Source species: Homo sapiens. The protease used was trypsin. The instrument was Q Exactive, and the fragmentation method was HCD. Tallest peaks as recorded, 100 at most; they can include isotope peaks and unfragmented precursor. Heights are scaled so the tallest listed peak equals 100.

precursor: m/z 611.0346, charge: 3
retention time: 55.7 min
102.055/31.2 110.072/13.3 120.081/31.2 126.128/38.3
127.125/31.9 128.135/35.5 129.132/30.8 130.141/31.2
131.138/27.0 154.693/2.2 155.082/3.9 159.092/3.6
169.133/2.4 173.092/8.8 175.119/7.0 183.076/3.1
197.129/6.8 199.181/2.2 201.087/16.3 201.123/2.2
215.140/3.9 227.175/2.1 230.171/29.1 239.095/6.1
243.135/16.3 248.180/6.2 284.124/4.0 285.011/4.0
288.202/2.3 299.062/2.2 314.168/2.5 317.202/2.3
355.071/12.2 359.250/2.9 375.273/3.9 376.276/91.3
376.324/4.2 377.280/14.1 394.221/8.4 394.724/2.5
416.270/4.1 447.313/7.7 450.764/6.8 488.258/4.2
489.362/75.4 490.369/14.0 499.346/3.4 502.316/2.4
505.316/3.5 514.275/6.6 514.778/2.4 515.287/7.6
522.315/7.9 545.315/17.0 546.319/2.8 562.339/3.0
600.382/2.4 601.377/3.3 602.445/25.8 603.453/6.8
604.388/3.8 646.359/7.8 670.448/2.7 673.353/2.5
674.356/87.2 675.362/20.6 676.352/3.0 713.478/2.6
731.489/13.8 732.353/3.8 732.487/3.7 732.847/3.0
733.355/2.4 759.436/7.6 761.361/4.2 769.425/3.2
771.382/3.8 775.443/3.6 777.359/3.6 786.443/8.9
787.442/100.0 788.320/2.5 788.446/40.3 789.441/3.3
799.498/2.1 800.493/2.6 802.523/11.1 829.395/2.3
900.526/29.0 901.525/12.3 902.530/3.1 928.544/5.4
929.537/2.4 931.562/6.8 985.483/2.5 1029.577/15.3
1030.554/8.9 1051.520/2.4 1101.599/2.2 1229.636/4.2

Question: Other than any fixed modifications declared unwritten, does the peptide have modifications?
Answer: Yes, the peptide is modified: a TMT 6/10/11-plex tag on the N-terminus and a TMT 6/10/11-plex tag on K12.

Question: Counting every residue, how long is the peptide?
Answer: It contains 12 residues.

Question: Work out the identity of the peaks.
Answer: 102.055 immonium E | 126.128 reporter | 127.125 reporter | 128.135 reporter | 129.132 reporter | 130.141 reporter | 131.138 reporter | 173.092 int(EA-CO) | 183.076 int(EA-H2O) | 199.181 int(LL-CO) | 201.087 int(EA) | 215.140 int(EL-CO) | 227.175 int(LL) | 230.171 intact tag | 243.135 int(EL) | 317.202 b1 | 359.250 y1-NH3 | 376.276 y1 | 377.280 y1 isotope | 416.270 b2 | 489.362 y2 | 490.369 y2 isotope | 545.315 b3 | 546.319 b3 isotope | 602.445 y3 | 603.453 y3 isotope | 646.359 a4 | 674.356 b4 | 675.362 b4 isotope | 713.478 y4-H2O | 731.489 y4 | 732.487 y4 isotope | 769.425 b5-H2O | 787.442 b5 | 788.446 b5 isotope | 802.523 y5 | 900.526 b6 | 901.525 b6 isotope | 902.530 b6 2nd isotope | 931.562 y6 | 1029.577 b7 | 1229.636 b9

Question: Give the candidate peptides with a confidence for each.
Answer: [TMT6plex]-SVEELLEAELLK[TMT6plex] - almost certain

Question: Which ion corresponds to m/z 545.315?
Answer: Ion b3 is the peak at m/z 545.315: the first 3 residues (SVE), charge 1+.

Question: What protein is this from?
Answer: Kinectin (KTN1, Q86UP2), residues 812 to 823.

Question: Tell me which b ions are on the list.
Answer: b1, b2, b3, b4, b5, b6, b7 and b9.